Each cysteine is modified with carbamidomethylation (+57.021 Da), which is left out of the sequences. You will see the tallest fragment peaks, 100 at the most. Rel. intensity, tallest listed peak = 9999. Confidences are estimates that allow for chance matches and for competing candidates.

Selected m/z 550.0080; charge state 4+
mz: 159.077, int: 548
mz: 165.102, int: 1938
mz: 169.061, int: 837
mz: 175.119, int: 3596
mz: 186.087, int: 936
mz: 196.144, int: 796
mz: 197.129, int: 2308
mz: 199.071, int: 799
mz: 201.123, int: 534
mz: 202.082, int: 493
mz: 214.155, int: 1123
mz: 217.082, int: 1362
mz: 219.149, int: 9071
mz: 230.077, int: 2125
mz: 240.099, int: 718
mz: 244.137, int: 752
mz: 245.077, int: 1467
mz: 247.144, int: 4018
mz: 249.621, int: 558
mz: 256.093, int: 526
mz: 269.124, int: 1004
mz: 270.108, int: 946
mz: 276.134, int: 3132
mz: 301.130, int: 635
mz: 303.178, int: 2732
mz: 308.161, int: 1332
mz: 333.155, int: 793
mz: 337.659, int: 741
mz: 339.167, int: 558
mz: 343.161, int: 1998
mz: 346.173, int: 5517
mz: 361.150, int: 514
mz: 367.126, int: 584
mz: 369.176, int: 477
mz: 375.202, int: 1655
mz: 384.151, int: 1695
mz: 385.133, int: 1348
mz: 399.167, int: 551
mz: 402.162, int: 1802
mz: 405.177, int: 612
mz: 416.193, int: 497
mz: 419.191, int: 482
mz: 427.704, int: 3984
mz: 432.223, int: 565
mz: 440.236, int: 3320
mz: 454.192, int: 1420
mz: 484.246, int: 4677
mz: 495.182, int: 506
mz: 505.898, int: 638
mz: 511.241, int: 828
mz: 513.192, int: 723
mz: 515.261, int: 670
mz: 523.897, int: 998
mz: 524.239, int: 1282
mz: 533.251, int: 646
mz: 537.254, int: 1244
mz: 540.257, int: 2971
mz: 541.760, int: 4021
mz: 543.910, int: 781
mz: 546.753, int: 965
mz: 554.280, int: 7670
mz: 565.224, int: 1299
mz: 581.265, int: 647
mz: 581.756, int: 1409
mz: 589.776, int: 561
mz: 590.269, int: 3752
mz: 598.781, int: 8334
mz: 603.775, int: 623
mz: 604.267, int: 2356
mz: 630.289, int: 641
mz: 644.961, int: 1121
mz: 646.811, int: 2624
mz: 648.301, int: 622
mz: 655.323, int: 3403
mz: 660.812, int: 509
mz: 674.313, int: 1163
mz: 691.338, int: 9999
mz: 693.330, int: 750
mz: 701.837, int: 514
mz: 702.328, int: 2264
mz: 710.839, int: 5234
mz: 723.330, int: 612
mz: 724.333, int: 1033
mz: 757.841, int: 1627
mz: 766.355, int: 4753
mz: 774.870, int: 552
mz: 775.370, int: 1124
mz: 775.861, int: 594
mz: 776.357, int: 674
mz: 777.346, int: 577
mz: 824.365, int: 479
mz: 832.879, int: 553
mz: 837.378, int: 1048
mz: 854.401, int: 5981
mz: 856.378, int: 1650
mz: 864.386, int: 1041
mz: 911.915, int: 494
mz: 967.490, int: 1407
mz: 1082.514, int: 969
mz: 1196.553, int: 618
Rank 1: VFQGTDEQ[Ammonia-loss]LNDLYHNHQR
P(correct): 70%
Alternatives: VFQGTDEQLN[Ammonia-loss]DLYHNHQR (confidence 15%)
The fragments leave the site open.
Protein: DNA repair protein RAD50 (RAD50, Q92878) | Position in protein: 296-313
Peaks accounted for (top candidate):
691.338: y5
219.149: a2
598.781: y9++
554.280: y4
854.401: y6
346.173: y5++
710.839: y11++
766.355: y12-H2O++
484.246: y7++
541.760: y8++
247.144: b2
427.704: y6++
590.269: y9-NH3++
175.119: y1
655.323: y10++
440.236: y3
276.134: internal FQ
303.178: y2
646.811: y10-NH3++
702.328: y11-NH3++
230.077: internal ND
343.161: internal LND
402.162: internal QGTD
375.202: b3
245.077: internal DE
454.192: internal Q[Ammonia-loss]LND
967.490: y7
217.082: internal TD
537.254: y4-NH3
674.313: y5-NH3
837.378: y6-NH3
1082.514: y8
186.087: internal QG
199.071: internal TD-H2O
333.155: internal FQG
337.659: y5-NH3++
515.261: b5-H2O
533.251: y8-NH3++
630.289: b6-H2O
301.130: internal YH
648.301: b6
1196.553: y9
777.346: b7
432.223: b4
589.776: y9-H2O++
339.167: internal Q[Ammonia-loss]LN
832.879: y13++
159.077: internal GT
701.837: y11-H2O++
911.915: y15++
202.082: internal ND-CO
419.191: y6-NH3++
824.365: y13-NH3++

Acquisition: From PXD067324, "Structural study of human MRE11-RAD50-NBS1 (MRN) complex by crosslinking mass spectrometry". Sample from Homo sapiens. MRN (Expi293F) with 80 bp dsDNA, ATP and ATM crosslinked with BS3, SDS-PAGE, in-gel trypsin digestion, C18 StageTips; EASY-nLC 1200 55 cm C18 column, Orbitrap Exploris 480 DDA top10, stepped HCD; xiSEARCH crosslink search. The peptides result from digestion with trypsin. Data were collected on Orbitrap Exploris 480. Fragments with a clear isotope pattern were recalculated as singly charged ions.